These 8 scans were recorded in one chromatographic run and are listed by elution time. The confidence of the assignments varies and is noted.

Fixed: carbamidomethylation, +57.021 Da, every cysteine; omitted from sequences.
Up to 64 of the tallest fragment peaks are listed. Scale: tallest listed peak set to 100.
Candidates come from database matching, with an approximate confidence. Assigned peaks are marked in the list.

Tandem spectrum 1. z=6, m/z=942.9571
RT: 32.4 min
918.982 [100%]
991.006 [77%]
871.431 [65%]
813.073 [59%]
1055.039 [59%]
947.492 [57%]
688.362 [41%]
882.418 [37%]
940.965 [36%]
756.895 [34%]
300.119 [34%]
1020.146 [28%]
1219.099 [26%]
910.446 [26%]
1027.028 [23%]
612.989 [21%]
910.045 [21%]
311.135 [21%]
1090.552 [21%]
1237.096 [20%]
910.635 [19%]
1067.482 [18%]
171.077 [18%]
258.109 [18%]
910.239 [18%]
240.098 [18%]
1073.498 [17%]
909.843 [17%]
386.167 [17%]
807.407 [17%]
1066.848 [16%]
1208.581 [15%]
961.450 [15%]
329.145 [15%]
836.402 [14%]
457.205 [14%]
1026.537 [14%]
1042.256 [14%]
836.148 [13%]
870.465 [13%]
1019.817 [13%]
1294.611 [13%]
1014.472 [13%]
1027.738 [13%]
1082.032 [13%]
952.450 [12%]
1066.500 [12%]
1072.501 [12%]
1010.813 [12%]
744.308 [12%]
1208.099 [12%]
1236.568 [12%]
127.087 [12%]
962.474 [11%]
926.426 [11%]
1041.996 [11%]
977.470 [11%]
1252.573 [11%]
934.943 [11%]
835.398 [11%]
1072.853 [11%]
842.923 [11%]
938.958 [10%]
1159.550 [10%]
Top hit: no reliable match
Neutral mass: 5651.699 Da

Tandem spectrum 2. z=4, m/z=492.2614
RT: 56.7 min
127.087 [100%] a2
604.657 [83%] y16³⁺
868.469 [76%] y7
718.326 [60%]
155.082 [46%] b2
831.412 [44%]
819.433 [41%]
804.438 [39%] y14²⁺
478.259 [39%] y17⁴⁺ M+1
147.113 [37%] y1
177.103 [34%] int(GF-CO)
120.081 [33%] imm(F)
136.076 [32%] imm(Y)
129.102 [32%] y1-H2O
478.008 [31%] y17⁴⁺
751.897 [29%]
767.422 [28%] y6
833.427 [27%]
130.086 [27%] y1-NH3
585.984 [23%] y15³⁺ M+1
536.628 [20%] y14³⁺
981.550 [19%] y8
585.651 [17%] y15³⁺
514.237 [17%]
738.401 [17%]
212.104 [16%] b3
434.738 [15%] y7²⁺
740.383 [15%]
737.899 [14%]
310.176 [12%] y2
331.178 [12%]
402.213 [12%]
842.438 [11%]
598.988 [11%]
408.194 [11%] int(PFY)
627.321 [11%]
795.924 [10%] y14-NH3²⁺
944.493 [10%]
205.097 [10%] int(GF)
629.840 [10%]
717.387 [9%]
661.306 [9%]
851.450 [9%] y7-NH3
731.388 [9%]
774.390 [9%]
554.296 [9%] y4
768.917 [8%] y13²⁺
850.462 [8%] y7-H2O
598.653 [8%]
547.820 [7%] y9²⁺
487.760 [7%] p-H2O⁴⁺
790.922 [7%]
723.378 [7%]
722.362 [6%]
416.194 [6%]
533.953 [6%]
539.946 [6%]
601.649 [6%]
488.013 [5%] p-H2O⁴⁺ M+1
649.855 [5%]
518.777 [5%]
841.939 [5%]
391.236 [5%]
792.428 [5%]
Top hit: GPGFANRGDILTGRPFYK
Certainty: very high, 99%
Monoisotopic mass: 1965.0221 Da
Bond coverage: 12 of 17
Species: Mus musculus
Neutral mass: 1965.016 Da

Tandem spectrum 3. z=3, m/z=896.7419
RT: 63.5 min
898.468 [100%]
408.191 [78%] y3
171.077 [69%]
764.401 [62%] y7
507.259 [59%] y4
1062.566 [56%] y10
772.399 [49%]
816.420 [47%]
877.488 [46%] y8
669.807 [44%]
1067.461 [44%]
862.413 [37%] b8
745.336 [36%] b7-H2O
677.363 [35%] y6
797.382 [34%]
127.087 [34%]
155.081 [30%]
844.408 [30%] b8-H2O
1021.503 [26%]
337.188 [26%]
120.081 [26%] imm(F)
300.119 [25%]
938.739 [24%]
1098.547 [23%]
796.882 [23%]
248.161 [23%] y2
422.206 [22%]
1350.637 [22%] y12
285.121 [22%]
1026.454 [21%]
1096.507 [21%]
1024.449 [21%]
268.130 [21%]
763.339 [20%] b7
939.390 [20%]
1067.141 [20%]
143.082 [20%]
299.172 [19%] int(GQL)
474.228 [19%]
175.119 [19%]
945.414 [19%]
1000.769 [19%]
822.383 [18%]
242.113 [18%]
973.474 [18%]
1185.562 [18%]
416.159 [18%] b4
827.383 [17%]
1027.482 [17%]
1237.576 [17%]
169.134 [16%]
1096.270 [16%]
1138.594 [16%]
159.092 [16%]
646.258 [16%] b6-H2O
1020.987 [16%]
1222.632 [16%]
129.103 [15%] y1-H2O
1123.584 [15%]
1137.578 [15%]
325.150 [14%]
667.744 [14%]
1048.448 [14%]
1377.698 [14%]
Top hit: TGPCFTVVSNQM[Oxidation]CQGQLSGIVCTK
Certainty: high, 90%
Monoisotopic mass: 2687.2176 Da
Bond coverage: 11 of 23
Species: Mus musculus
Neutral mass: 2687.204 Da

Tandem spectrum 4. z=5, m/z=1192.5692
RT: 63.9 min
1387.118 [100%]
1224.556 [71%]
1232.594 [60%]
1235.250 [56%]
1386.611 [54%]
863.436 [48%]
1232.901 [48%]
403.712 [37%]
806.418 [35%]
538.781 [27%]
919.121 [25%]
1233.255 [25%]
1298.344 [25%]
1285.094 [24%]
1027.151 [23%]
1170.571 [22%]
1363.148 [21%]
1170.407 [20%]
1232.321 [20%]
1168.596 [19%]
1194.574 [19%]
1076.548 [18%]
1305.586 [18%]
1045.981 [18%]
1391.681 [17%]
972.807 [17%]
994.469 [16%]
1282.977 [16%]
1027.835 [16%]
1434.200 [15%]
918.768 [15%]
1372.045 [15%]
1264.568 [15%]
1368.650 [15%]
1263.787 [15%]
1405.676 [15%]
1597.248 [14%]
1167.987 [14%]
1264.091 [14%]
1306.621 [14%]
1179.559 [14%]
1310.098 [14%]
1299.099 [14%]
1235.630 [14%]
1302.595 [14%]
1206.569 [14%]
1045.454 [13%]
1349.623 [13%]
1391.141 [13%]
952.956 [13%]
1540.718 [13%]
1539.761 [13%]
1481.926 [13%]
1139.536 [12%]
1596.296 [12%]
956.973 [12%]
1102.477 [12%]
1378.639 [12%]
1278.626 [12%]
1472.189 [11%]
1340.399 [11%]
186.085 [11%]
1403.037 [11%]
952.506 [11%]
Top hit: no confident match
Neutral mass: 5957.810 Da

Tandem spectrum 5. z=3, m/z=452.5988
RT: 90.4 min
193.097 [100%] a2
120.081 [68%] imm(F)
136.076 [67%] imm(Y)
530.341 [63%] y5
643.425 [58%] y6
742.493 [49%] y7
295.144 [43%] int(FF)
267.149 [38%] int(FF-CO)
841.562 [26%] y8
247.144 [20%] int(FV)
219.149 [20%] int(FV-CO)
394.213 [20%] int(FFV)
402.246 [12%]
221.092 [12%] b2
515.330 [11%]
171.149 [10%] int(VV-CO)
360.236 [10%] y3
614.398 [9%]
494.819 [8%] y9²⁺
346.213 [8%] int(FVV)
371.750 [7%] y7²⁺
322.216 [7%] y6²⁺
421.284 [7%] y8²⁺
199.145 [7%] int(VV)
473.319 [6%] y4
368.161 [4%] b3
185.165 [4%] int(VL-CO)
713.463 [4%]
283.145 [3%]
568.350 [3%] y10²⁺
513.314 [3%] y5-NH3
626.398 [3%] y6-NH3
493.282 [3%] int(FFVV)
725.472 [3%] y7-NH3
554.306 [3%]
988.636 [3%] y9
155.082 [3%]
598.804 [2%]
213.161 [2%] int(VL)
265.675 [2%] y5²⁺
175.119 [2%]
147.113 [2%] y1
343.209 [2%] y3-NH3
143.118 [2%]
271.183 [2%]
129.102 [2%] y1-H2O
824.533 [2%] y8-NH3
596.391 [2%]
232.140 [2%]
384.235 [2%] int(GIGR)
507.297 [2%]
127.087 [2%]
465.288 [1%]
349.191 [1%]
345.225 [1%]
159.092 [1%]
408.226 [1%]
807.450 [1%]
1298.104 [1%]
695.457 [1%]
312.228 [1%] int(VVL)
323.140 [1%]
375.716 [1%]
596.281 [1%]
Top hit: GYFFVVLGIGRK
Certainty: very high, 99%
Monoisotopic mass: 1354.7761 Da
Bond coverage: 9 of 11
Species: Mus musculus
Neutral mass: 1354.775 Da

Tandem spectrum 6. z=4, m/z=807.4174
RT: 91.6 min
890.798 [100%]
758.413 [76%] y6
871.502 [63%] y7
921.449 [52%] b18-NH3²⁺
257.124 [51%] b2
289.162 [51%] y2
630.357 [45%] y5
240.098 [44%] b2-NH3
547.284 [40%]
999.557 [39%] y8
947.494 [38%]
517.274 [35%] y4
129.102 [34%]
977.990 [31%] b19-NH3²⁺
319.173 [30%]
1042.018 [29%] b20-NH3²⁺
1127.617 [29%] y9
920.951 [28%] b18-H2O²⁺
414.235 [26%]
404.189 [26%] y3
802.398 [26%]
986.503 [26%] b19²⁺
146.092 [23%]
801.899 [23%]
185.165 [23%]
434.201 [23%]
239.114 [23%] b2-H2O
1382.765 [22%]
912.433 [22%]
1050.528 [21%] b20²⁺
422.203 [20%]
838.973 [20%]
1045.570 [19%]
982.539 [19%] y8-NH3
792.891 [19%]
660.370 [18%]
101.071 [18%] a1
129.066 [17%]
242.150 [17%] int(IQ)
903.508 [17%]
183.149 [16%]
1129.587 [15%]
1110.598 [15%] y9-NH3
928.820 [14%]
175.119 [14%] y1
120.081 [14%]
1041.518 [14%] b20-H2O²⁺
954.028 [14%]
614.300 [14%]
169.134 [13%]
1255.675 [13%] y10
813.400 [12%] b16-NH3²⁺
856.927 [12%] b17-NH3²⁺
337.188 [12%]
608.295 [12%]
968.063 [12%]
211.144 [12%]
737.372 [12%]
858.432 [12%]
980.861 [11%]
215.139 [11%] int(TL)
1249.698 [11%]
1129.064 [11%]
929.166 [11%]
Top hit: QQPADAAARPGVHETLSEIQQQLQLLDNR
Certainty: high, 90%
Monoisotopic mass: 3225.6491 Da
Bond coverage: 11 of 28
Species: Mus musculus
Neutral mass: 3225.640 Da

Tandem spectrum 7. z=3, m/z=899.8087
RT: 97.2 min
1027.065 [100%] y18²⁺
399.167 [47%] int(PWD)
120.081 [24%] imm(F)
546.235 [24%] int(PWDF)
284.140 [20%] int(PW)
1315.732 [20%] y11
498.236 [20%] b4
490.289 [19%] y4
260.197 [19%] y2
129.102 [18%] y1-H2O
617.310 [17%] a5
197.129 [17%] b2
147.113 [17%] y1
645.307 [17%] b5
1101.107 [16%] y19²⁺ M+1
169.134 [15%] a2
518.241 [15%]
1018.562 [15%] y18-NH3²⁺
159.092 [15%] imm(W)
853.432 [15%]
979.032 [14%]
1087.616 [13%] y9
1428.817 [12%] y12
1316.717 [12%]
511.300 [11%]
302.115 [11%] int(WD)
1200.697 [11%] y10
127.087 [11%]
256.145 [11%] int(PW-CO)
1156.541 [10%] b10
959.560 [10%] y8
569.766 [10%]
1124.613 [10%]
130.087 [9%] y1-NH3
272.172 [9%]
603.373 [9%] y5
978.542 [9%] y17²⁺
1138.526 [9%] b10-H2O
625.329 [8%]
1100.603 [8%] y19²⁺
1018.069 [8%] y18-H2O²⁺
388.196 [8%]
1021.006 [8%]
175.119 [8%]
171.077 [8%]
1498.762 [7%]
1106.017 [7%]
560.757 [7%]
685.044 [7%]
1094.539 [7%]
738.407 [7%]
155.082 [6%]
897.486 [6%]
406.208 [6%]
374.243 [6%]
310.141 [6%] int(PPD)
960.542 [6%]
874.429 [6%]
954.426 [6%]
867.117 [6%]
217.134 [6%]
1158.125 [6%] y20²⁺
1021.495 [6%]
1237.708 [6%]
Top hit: VPWDFPPDTTLLDLQNNKITEIK
Certainty: very high, 99%
Monoisotopic mass: 2696.4061 Da
Bond coverage: 15 of 22
Species: Mus musculus
Neutral mass: 2696.404 Da

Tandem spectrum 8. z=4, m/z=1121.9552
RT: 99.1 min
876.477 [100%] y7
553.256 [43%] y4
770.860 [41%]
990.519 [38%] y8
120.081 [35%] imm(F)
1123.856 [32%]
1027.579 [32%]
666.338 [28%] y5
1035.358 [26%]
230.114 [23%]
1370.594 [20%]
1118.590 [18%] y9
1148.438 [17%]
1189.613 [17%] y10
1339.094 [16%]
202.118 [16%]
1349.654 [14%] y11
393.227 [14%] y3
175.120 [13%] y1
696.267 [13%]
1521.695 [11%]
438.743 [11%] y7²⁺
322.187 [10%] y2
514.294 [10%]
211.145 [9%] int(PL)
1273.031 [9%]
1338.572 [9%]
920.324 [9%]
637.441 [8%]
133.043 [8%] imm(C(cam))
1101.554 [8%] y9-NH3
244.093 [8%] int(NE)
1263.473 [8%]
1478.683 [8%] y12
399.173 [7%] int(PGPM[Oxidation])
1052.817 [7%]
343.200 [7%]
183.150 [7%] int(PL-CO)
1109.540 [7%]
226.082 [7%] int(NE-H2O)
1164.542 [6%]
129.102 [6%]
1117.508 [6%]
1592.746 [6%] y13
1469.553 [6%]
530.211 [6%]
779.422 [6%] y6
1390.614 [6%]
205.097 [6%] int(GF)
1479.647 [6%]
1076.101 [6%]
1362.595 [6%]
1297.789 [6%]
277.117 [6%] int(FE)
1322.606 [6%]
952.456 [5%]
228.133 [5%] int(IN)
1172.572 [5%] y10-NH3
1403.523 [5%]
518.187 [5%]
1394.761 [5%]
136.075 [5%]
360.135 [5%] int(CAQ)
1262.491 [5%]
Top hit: NVIGGFECTCEEGFEPGPM[Oxidation]M[Oxidation]TCEDINECAQNPLLCAFR
Certainty: moderate, 80%
Neutral mass: 4483.792 Da

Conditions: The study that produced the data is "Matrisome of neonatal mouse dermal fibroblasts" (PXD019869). Sampled organism(s): Mus musculus. Sample details: material: extracellular matrix deposited by neonatal dermal fibroblasts; genotype: wild type; extract: decellularized matrix, urea solubilized, deglycosylated, Lys-C/trypsin digest. Protein cleavage by trypsin. Instrument = LTQ Orbitrap Velos.